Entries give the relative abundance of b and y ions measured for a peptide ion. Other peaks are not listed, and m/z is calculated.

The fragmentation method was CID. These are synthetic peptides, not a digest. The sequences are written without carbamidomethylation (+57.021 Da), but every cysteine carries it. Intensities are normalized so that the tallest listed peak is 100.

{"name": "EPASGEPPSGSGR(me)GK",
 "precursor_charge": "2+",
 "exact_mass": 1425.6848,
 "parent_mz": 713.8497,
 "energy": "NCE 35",
 "peaks": [[856.4636,100,"y9"],[649.3284,32,"y14++"],[428.7354,31,"y9++"],[571.2358,15,"b6"],[600.8020,6,"y13++"],[759.4108,6,"y8"],[565.2834,5,"y12++"],[1042.5276,5,"y11"],[442.1932,3,"b5"],[575.3260,3,"y6"],[1129.5596,3,"y12"],[431.2725,2,"y4"],[662.3580,2,"y7"],[668.2886,2,"b7"],[985.5061,2,"y10"],[380.2090,1,"y8++"],[521.7675,1,"y11++"],[640.7969,1,"b14++"],[1280.5865,1,"b14"]]}

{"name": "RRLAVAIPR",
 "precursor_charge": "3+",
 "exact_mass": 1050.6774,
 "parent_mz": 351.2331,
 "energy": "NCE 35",
 "peaks": [[497.3307,100,"b4"],[390.7638,88,"b7++"],[448.2954,69,"y8++"],[334.2217,59,"b6++"],[456.2929,59,"y4"],[272.1717,56,"y2"],[175.1190,50,"y1"],[385.2558,25,"y3"],[439.2902,25,"b8++"],[157.1084,22,"b2++"],[228.6501,12,"y4++"],[555.3613,12,"y5"],[193.1315,9,"y3++"],[213.6504,9,"b3++"],[249.1690,9,"b4++"],[298.7032,9,"b5++"],[313.2095,9,"b2"],[278.1843,6,"y5++"],[596.3991,6,"b5"],[626.3984,6,"y6"],[739.4825,6,"y7"],[136.5895,3,"y2++"],[667.4362,3,"b6"]]}

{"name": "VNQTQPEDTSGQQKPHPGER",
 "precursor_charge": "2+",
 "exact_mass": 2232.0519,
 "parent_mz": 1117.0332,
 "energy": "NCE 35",
 "peaks": [[692.3475,100,"y6"],[1321.6608,90,"y12"],[1662.7831,72,"y15"],[458.2358,65,"y4"],[1775.8307,21,"b16"],[946.4483,19,"y17++"],[820.4424,18,"y7"],[831.8951,18,"y15++"],[912.4058,18,"b8"],[948.5010,14,"y8"],[1133.5811,14,"y10"],[1436.6876,14,"y13"],[571.2834,12,"b5"],[1100.4855,9,"b10"],[1541.7190,9,"b14"],[342.1772,7,"b3"],[895.9244,7,"y16++"],[1220.6130,7,"y11"],[595.2947,6,"y5"],[1029.9774,6,"b19++"],[1413.6240,5,"b13"],[1565.7302,5,"y14"],[661.3340,4,"y12++"],[783.3688,4,"y14++"],[1010.4776,4,"y18++"],[1638.7719,4,"b15"],[610.8102,3,"y11++"],[1891.8893,3,"y17"],[797.3788,2,"b7"],[1013.4534,2,"b9"],[1790.8417,2,"y16"],[1076.5596,1,"y9"]]}